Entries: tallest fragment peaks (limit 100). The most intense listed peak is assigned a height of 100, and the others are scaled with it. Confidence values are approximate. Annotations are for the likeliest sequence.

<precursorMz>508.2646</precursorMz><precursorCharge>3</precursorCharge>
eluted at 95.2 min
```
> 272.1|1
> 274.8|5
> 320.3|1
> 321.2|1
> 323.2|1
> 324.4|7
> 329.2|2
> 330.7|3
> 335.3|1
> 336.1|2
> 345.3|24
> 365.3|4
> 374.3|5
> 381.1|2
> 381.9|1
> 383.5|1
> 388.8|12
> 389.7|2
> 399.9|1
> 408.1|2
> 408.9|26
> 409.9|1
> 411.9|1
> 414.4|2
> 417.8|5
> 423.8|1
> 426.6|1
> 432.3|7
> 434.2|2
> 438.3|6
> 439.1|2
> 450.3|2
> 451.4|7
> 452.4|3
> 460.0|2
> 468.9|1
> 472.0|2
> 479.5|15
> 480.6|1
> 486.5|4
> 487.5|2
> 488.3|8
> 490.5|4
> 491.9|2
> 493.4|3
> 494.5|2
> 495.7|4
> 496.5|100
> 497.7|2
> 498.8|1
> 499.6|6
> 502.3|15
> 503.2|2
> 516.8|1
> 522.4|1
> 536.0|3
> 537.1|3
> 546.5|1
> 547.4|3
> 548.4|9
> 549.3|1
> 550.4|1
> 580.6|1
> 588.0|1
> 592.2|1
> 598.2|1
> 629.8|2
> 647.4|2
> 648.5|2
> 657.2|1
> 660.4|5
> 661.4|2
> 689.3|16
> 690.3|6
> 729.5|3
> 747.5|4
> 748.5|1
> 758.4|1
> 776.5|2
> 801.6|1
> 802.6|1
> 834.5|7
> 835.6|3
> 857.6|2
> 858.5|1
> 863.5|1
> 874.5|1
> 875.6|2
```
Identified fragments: 689.3 is y5; 345.3 is y5^2+; 388.8 is y6^2+ +S; 547.4 is b2 +[TMTpro]-IE; 660.4 is b3 +I; 747.5 is b4 +S; 834.5 is b5 +S; 417.8 is b5^2+; 729.5 is b4-H2O; 408.9 is b5-H2O^2+; 502.3 is prec-H2O^3+; 661.4 is b3 13C; 690.3 is y5 13C; 748.5 is b4 13C; 835.6 is b5 13C
ID: [TMTpro]-IEISSPC[Carbamidomethyl]C[Carbamidomethyl]PR - 99%
Elemental formula: C57[13C]7H108N16[15N]2O20S2 | Calculated mass: 1521.7604 Da | Share of listed intensity explained: 31% | Bond coverage: 4 of 9 | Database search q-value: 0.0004 | From protein: Keratinocyte proline-rich protein (KPRP, Q5T749) | Observed mass: 1521.772 Da

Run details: The sample comes from Homo sapiens. Sample conditions: strain: HEK293A; material: cells; extract: streptavidin pulldown of biotinylated proteins; multiplexed conditions: Galphaq(Q209L)-TurboID, Galphaq(wild type)-TurboID, TurboID-CaaX control. Enzyme used for proteolysis: trypsin. Note that the data were acquired on Orbitrap Fusion with CID fragmentation. Fragments were measured at unit resolution, so match them within 0.5 m/z.